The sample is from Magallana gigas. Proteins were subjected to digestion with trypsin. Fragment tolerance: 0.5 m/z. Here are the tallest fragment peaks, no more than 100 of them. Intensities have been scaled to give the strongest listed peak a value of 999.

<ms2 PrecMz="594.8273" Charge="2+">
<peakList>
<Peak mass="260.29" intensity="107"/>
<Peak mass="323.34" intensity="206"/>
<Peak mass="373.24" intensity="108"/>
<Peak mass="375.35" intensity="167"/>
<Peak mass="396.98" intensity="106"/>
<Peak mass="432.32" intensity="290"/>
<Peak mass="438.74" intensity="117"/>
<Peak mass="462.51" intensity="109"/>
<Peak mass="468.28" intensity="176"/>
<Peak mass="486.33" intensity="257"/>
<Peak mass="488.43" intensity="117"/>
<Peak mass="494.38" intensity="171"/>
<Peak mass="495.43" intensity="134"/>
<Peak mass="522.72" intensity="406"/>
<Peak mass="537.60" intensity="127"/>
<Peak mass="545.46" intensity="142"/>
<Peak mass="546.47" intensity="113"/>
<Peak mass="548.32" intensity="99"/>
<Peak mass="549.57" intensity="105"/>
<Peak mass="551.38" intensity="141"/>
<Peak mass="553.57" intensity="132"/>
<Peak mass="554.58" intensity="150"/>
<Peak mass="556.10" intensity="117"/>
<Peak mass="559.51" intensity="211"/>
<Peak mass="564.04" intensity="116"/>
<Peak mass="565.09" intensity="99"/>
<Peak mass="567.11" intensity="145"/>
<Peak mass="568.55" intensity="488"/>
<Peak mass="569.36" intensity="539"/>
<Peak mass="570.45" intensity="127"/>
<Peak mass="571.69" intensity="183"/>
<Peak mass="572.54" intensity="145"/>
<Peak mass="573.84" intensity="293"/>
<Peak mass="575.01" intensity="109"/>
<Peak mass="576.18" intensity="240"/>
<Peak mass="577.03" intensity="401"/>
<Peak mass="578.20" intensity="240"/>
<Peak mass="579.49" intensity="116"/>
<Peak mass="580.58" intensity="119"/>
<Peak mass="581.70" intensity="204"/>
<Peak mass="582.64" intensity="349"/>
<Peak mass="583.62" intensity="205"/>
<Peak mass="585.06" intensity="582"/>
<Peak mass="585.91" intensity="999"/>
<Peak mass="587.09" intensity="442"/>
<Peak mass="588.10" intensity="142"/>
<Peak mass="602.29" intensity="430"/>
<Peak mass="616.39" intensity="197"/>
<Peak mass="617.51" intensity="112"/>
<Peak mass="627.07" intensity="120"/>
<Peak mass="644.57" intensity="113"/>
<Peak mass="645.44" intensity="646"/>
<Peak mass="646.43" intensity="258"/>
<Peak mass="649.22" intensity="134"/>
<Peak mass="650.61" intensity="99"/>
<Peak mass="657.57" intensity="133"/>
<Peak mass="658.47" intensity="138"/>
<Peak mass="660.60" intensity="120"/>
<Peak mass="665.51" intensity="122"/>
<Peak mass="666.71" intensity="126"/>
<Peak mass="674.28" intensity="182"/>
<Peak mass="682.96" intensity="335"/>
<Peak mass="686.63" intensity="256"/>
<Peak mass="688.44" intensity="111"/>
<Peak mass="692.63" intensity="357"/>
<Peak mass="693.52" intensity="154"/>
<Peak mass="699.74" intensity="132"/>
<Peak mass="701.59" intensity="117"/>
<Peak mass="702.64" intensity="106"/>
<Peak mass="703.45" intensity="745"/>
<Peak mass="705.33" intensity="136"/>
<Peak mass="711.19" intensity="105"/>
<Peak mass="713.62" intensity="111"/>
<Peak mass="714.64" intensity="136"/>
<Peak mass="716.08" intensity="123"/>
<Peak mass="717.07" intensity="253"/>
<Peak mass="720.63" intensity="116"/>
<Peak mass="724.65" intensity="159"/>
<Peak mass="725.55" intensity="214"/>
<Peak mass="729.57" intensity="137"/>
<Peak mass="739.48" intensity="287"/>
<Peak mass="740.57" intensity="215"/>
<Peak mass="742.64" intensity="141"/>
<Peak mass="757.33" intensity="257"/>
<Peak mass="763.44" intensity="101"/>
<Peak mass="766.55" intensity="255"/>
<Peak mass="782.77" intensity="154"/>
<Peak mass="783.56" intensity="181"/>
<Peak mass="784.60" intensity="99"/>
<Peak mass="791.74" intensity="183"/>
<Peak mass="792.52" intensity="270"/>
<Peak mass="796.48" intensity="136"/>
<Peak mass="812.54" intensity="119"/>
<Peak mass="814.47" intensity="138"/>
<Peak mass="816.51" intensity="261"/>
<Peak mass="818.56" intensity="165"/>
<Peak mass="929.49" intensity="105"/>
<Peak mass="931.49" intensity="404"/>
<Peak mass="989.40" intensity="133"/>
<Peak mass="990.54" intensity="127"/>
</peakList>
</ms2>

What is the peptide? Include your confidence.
{"GSIDLTGLGDIK": "99%"}

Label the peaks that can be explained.
y2 at 260.29; b4 at 373.24; y3 at 375.35; y4 at 432.32; b5-H2O at 468.28; b5 at 486.33; y10++ at 522.72; y5 at 545.46; b6-H2O at 569.36; b6-H2O 13C at 570.45; precursor-H2O++ at 585.91; y6 at 602.29; y7 at 703.45; b8 at 757.33; b9 at 814.47; y8 at 816.51; b10 at 929.49; y9 at 931.49